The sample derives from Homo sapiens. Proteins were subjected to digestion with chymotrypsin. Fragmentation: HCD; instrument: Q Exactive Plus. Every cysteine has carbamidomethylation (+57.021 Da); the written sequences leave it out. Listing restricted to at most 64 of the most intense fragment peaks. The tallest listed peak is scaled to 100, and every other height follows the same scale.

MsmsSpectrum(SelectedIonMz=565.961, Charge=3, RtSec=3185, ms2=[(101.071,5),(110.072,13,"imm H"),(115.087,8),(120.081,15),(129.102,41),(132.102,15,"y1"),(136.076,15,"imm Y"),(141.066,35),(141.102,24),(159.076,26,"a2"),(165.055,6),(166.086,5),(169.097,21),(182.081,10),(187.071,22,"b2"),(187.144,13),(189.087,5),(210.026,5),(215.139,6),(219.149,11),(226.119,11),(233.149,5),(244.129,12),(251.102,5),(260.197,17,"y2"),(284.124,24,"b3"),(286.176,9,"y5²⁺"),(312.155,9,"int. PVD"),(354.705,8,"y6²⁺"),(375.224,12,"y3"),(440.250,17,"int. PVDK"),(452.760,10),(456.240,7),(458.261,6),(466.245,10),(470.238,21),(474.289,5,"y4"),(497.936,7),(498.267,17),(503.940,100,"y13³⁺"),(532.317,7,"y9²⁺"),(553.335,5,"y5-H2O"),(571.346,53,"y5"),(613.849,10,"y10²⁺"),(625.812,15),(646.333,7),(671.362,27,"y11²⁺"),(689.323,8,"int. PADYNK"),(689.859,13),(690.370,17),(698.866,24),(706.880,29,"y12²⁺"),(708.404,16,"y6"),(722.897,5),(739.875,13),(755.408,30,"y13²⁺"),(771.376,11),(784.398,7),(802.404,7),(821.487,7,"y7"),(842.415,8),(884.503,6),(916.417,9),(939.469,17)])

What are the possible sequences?
ADPADYNKIHPVDKL - 99%